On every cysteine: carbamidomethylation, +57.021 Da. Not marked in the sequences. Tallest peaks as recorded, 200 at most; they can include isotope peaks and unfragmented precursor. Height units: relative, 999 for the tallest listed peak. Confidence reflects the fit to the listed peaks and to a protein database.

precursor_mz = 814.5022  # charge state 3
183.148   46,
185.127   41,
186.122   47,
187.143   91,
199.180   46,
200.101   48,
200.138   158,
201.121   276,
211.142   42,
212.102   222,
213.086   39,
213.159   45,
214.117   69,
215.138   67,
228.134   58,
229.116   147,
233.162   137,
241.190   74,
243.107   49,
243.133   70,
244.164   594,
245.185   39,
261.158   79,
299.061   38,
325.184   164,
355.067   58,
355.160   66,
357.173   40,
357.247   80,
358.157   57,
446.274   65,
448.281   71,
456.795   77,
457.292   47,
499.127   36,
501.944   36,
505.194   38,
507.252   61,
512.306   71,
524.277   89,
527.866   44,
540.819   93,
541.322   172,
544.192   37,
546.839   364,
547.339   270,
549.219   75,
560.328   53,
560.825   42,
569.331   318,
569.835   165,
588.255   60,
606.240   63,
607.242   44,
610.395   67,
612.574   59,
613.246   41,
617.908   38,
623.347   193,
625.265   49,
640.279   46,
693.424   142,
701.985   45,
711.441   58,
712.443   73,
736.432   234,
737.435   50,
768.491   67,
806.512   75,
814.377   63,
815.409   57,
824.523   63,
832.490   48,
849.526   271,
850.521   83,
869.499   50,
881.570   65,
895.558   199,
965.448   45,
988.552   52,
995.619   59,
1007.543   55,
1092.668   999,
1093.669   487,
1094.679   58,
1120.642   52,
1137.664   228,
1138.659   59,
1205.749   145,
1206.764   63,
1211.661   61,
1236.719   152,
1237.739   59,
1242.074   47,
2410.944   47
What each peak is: 244.164 is y2 +PK, 357.247 is y3 +L, 768.491 is y7, 881.570 is y8 +I, 995.619 is y9 +N, 1092.668 is y10 +P, 546.839 is y10++, 1205.749 is y11 +L, 610.395 is b6, 711.441 is b7 +T, 824.523 is b8 +I, 895.558 is b9 +A, 448.281 is b9++, 512.306 is b10++ +Q, 540.819 is b11++ +G, 1137.664 is b12 +G, 569.331 is b12++, 1236.719 is b13 +V, 693.424 is b7-H2O, 806.512 is b8-H2O, 1120.642 is b12-NH3, 560.328 is b12-H2O++, 183.148 is internal LP-CO, 185.127 is internal IA, 187.143 is internal TI-CO, 200.101 is internal AQ, 200.138 is internal NI-CO, 201.121 is internal VT, 211.142 is internal LP, 212.102 is internal PN, 213.159 is internal VL, 214.117 is internal GGV, 215.138 is internal TI, 228.134 is internal NI, 243.107 is internal QGG, 325.184 is internal LPN, 524.277 is internal PNIQA, 623.347 is internal PNIQAV, 547.339 is y10++ 13C, 560.825 is b12-H2O++ 13C, 569.835 is b12++ 13C, 1093.669 is y10 13C, 1094.679 is y10 13C2, 1138.659 is b12 13C
Proposed peptides: {"[Acetyl]-KLLGGVTIAQGGVLPNIQAVLLPK": "99%"}
Calculated monoisotopic mass: 2440.4781 Da
Observed mass: 2440.485 Da
Order taken from the database: K1-V6, Q18-L21, P23-K24

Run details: The sample was prepared from Homo sapiens. These are HCD spectra.